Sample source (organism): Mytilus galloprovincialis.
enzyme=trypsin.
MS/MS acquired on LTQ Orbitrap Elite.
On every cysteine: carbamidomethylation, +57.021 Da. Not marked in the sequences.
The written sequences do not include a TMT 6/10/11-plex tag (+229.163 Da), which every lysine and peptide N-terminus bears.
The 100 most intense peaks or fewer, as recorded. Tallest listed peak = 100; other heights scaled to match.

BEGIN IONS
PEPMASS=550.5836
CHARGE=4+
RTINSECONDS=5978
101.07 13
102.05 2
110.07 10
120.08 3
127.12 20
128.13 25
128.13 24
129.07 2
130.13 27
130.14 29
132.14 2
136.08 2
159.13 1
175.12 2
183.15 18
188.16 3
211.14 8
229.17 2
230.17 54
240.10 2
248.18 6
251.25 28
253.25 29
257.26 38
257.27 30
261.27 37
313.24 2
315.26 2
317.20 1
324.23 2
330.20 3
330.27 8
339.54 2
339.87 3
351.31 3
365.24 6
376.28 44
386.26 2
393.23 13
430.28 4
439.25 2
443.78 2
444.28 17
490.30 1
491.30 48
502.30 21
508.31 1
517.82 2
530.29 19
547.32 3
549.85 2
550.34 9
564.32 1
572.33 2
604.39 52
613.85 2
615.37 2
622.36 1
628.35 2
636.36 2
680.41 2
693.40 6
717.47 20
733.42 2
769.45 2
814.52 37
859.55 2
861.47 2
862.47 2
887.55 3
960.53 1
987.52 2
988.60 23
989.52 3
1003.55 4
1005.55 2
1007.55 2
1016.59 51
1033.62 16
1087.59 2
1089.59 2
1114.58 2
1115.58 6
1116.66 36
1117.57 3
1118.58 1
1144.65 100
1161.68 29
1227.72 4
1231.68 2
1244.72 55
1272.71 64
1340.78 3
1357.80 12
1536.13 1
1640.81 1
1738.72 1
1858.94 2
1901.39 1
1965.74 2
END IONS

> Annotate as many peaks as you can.
ion	m/z
y1 +K	376.28
y2 +D	491.30
y3 +L	604.39
y4 +L	717.47
y5 +P	814.52
b1 +Y	393.23
b2 +H	530.29
b3 +K	887.55
b3(2+)	444.28
b4 +E	1016.59
b4(3+)	339.54
b5 +Q	1144.65
b6 +Q	1272.71
b7(2+) +L	693.40
b5-NH3(2+)	564.32
b6-NH3(2+)	628.35
a1	365.24
a2	502.30
a3	859.55
a4	988.60
a5	1116.66
a6	1244.72
int. LP-CO	183.15
int. LP	211.14
int. LPL	324.23
int. PLLD	439.25
int. KEQ	615.37
immonium Q	101.07
immonium E	102.05
immonium H	110.07
immonium Y	136.08
tag ion	230.17
reporter	127.12
reporter	128.13
reporter	128.13
reporter	130.13
reporter	130.14

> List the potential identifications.
YHKEQQLPLLDK - 0.99

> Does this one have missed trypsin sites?
Yes, 1: after K3.